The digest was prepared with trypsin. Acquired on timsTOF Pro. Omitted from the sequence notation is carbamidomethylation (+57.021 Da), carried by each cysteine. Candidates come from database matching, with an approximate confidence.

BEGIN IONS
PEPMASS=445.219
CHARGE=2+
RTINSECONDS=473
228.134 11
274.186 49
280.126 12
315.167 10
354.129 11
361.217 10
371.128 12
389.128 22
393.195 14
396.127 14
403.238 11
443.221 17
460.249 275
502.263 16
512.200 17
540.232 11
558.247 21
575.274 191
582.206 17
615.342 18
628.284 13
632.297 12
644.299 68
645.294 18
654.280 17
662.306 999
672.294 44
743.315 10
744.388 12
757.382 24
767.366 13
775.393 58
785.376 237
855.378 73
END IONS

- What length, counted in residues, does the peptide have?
  The peptide has 8 residues.

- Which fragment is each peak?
  274.186 y2 +VR | 460.249 y4 +GE | 575.274 y5 +D | 662.306 y6 +S | 775.393 y7 +L | 228.134 b2 +NL | 315.167 b3 +S | 443.221 y4-NH3 | 558.247 y5-NH3 | 644.299 y6-H2O | 757.382 y7-H2O | 389.128 internal SDGE

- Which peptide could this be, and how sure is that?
  1. NLSDGEVR [0.99]

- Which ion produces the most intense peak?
  The annotation at m/z 662.306 is y6, which stands for the last 6 residues (SDGEVR), charge 1+.

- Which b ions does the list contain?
  b2 and b3.